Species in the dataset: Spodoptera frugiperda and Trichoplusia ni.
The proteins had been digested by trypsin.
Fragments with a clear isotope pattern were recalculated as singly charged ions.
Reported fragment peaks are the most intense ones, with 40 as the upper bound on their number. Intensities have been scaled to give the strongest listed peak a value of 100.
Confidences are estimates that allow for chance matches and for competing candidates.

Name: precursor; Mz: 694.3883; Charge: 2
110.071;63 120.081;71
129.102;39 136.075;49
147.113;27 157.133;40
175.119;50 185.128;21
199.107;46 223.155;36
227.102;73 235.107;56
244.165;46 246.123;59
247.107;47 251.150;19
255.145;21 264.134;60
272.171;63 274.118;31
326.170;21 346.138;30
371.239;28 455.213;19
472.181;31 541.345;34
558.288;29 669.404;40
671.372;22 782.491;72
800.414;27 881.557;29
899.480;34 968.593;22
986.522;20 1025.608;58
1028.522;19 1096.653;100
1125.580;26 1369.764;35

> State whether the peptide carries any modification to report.
No reportable modification.

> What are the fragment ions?
175.119,y(1) +R
272.171,y(2) +P
371.239,y(3) +V
541.345,y(5) +AV
669.404,y(6) +Q
782.491,y(7) +L
881.557,y(8) +V
968.593,y(9) +S
1025.608,y(10) +G
1096.653,y(11) +A
255.145,y(2)-NH3
274.118,b(2)-H2O
346.138,b(3)-NH3
264.134,a(2)
235.107,internal YA
136.075,immonium Y

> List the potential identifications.
QYAGSVLQAVVPR
How sure: confident

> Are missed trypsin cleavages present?
It has none.

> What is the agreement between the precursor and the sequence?
Expected m/z 694.3883; deviation +0.1 ppm.

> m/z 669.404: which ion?
The identity of the m/z 669.404 peak is y(6): the last 6 residues (QAVVPR), charge 1+.

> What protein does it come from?
Vacuolar protein sorting-associated protein 53 homolog (LOC118279622, A0A9R0E5E0, Spodoptera frugiperda), residues 509 to 521.